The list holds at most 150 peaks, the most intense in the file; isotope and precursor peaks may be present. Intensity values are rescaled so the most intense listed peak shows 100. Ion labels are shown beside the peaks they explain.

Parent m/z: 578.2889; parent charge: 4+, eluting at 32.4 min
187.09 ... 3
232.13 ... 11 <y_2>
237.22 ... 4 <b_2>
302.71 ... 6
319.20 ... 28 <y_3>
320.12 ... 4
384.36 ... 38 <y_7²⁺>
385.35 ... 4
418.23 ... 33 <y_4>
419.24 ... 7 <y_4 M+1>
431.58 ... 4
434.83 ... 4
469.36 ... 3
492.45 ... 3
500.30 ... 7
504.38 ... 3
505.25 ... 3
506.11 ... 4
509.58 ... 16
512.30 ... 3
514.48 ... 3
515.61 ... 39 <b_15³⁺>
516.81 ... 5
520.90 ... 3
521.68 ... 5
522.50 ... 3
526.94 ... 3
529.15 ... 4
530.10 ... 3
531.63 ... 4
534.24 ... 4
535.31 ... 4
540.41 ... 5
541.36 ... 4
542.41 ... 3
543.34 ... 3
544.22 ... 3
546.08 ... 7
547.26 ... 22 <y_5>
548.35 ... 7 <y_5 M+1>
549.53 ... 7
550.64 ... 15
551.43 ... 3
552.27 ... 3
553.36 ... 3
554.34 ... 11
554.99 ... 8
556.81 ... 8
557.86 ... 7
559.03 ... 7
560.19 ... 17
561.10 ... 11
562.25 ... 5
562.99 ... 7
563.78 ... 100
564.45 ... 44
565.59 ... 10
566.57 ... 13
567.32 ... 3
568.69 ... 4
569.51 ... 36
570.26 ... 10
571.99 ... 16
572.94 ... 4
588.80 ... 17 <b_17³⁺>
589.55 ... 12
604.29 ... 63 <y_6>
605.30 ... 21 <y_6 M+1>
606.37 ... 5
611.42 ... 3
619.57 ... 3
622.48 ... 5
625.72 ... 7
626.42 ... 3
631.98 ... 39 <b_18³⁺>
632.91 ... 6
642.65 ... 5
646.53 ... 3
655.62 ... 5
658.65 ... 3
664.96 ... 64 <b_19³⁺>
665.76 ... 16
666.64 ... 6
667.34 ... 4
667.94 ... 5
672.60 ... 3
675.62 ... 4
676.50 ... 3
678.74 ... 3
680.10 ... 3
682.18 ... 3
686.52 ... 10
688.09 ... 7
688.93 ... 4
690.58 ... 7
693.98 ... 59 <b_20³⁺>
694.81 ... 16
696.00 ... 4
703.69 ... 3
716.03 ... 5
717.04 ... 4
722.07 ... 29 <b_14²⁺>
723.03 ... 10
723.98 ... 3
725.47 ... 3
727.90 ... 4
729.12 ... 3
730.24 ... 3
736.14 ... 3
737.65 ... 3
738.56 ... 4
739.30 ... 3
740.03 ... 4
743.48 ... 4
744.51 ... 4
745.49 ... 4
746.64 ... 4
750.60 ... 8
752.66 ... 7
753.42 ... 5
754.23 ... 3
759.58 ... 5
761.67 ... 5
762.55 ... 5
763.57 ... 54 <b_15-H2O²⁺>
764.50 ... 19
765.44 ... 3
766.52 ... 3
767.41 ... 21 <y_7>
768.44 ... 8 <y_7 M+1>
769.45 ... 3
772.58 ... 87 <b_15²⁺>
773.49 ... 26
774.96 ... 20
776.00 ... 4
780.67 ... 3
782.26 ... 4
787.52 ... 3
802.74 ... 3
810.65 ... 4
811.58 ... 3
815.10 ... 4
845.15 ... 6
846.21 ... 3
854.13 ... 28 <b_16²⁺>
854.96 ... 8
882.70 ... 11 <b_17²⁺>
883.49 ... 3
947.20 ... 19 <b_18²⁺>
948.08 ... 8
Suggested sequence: VHC(+57.02)SALGHPVVGDLTYGEVSGR
Confidence in the match: confident
Modifications: carbamidomethylation on C3
Chemical formula: C99H156N30O32S
Theoretical neutral mass: 2309.1223 Da
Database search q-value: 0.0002
Precursor neutral mass: 2309.126 Da

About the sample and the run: Sample conditions: run type: standard; material: synthetic tryptic peptide pool. Which instrument and fragmentation? Orbitrap Fusion ETD and CID. Expect fragment mass errors of up to 0.5 m/z. Source: synthetic peptides.